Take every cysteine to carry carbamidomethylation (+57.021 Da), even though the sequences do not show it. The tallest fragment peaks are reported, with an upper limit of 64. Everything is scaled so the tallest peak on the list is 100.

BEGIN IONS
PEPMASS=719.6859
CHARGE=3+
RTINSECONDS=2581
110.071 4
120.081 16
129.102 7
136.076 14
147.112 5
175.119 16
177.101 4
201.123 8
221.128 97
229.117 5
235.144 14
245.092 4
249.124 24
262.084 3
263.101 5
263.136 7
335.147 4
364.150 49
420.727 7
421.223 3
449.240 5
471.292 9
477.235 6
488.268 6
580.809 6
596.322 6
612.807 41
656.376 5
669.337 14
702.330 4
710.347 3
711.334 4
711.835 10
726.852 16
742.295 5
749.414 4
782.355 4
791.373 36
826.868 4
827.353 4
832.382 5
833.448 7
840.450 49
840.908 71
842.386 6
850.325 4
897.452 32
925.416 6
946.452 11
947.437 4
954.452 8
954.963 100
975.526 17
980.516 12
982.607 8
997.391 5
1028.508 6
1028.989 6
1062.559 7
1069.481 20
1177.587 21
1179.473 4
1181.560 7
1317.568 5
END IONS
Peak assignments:
954.96 → y16²⁺
221.13 → a2
840.91 → y14²⁺
364.15 → b3
840.45 → y7
791.37 → y13²⁺
897.45 → y15²⁺
249.12 → b2
726.85 → y12²⁺
120.08 → Imm-F
175.12 → y1
669.34 → y11²⁺
946.45 → y16-NH3²⁺
201.12 → DI-CO internal
420.73 → y7²⁺
1181.56 → y10
596.32 → y5
477.24 → b4
449.24 → a4
263.10 → FD internal
229.12 → DI internal
110.07 → Imm-H
Candidate sequences:
1) TFDIVEDRPEDPFGNHLR: 0.99
Mods: none
Molecular formula: C95H141N27O31
Calculated mass: 2156.0287 Da
Precursor mass error: +3.3 ppm
Backbone bonds with an ion: 10 of 17
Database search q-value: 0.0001
Neutral mass: 2156.036 Da
Order not shown by the fragments: T1-F2, P9-D11, P12-F13, G14-L17

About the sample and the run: The origin of the sample is Scophthalmus maximus. Sample details: material: liver lipid droplets; time: 48 hours post-injection; treatment: PBS injection (control). The digesting enzyme was trypsin. Measured on Q Exactive HF (HCD).